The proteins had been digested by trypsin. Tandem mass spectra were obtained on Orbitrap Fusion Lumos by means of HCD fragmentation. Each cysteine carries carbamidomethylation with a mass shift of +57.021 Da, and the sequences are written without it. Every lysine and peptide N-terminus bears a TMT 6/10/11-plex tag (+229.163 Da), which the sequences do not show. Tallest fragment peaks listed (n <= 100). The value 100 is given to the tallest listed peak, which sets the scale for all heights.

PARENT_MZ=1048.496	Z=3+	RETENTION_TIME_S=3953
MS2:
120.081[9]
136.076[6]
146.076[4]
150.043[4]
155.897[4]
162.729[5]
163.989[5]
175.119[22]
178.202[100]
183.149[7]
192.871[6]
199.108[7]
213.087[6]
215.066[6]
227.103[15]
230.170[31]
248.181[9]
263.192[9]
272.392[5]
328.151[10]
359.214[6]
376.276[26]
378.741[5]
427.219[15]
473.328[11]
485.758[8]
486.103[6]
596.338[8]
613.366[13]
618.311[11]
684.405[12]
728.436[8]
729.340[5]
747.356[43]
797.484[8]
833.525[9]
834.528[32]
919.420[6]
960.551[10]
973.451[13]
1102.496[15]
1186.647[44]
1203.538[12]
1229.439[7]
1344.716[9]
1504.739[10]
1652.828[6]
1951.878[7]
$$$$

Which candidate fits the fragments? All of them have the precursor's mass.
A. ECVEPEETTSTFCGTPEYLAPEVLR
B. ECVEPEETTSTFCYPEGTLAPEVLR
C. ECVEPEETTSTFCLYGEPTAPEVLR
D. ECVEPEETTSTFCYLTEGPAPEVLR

Option: A; peptide: ECVEPEETTSTFCGTPEYLAPEVLR. A count of matched b and y ions gives 14 for A, 12 for B, 11 for C and 11 for D.

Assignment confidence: almost certain
Fragment matches: 175.119 is y1, 613.366 is y5, 684.405 is y6, 797.484 is y7, 960.551 is y8, 1186.647 is y10, 1344.716 is y12, 1504.739 is y13, 359.214 is b1, 618.311 is b3, 747.356 is b4, 973.451 is b6, 1102.496 is b7, 1203.538 is b8, 596.338 is y5-NH3, 729.340 is b4-H2O, 199.108 is TP internal, 227.103 is EP internal, 328.151 is TPE internal, 120.081 is F immonium, 136.076 is Y immonium, 230.170 is cleaved tag